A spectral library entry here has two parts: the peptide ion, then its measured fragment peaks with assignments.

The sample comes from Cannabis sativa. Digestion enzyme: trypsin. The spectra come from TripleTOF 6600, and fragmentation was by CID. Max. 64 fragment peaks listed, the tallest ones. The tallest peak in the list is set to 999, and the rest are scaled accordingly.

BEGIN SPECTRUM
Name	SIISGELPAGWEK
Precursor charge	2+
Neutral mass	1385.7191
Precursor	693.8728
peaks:
* 110.073 -> 125;
* 112.051 -> 125;
* 120.083 -> 250;
* 129.104 -> 208 = y1-H2O;
* 130.052 -> 83;
* 130.061 -> 125;
* 136.073 -> 125;
* 147.109 -> 125;
* 157.132 -> 83;
* 158.091 -> 125;
* 159.082 -> 83;
* 159.089 -> 83 = immonium W;
* 166.061 -> 125;
* 167.087 -> 83;
* 172.602 -> 83;
* 173.059 -> 83;
* 173.128 -> 874 = a2;
* 175.114 -> 125;
* 201.124 -> 416 = b2;
* 201.141 -> 125;
* 211.145 -> 83;
* 215.136 -> 125;
* 223.154 -> 83;
* 228.127 -> 83;
* 243.138 -> 125;
* 249.121 -> 83;
* 257.154 -> 83;
* 262.139 -> 83;
* 267.125 -> 208;
* 274.114 -> 125;
* 276.162 -> 83;
* 279.113 -> 83;
* 284.123 -> 83;
* 288.160 -> 83;
* 294.144 -> 83;
* 295.106 -> 83;
* 307.141 -> 83;
* 311.170 -> 83;
* 314.199 -> 125;
* 322.132 -> 83;
* 337.103 -> 83;
* 352.176 -> 83;
* 357.177 -> 83;
* 364.123 -> 83;
* 383.208 -> 83;
* 385.218 -> 83;
* 385.236 -> 83;
* 387.193 -> 125;
* 391.260 -> 83;
* 394.142 -> 125;
* 401.236 -> 83 = b4;
* 519.254 -> 166 = y4;
* 526.205 -> 125;
* 612.281 -> 125;
* 633.339 -> 125;
* 687.324 -> 250;
* 687.353 -> 999 = y6;
* 690.381 -> 166;
* 778.402 -> 208;
* 800.432 -> 166 = y7;
* 986.497 -> 416 = y9;
* 986.554 -> 208;
* 1073.523 -> 999 = y10;
* 1186.582 -> 250
END SPECTRUM
Assignment confidence: 0.99